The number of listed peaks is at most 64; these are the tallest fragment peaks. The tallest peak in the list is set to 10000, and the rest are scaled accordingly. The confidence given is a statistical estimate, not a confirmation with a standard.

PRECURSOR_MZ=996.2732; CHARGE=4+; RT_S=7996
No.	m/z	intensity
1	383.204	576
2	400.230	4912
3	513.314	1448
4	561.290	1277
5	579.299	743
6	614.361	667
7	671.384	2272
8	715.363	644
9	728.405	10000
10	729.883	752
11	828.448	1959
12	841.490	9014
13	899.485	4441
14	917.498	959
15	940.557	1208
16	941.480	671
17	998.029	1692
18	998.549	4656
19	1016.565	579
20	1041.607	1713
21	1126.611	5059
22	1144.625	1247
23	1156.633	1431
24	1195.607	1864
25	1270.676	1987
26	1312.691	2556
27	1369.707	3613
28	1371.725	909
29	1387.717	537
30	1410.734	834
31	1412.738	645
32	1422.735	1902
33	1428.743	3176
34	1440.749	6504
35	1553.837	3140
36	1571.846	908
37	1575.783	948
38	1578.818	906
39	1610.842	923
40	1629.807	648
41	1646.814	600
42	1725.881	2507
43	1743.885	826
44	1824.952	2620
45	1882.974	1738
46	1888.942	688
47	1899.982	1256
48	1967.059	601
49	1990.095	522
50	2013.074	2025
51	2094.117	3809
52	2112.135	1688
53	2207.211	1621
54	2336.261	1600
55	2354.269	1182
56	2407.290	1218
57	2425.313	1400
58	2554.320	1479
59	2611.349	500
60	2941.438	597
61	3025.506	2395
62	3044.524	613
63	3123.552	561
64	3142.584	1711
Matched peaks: 400.230 y(3), 513.314 y(4), 614.361 y(5), 671.384 y(6), 728.405 y(7), 841.490 y(8), 940.557 y(9), 1041.607 y(10), 1156.633 y(11), 1270.676 y(12), 1371.725 y(13), 1428.743 y(14), 1575.783 y(15), 1646.814 y(16), 1888.942 y(18), 561.290 b(5), 715.363 b(7), 828.448 b(8), 899.485 b(9), 998.549 b(10), 1126.611 b(11), 1312.691 b(12), 1369.707 b(13), 1440.749 b(14), 1553.837 b(15), 1610.842 b(16), 1725.881 b(17), 1824.952 b(18), 998.029 b(20)++, 2094.117 b(21), 2207.211 b(22), 2336.261 b(23), 2407.290 b(24), 2554.320 b(25), 2611.349 b(26), 2941.438 b(29), 383.204 y(3)-NH3, 1410.734 y(14)-H2O, 1422.735 b(14)-H2O, 3025.506 b(30)-NH3, 3123.552 b(31)-H2O
Leading candidate: RHD(-h2o)GLPGLAVQWGAIGDVGIVLEAM(ox)GTNDTVIGGTLPQR 80%

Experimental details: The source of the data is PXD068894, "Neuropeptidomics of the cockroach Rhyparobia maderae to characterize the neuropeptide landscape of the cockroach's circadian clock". Experimental condition: organism: Rhyparobia maderae; material: brain and retrocerebral complex; health: healthy adult male; extract: 50% methanol, 1% formic acid. Digest: trypsin. Instrument = Q Exactive Plus.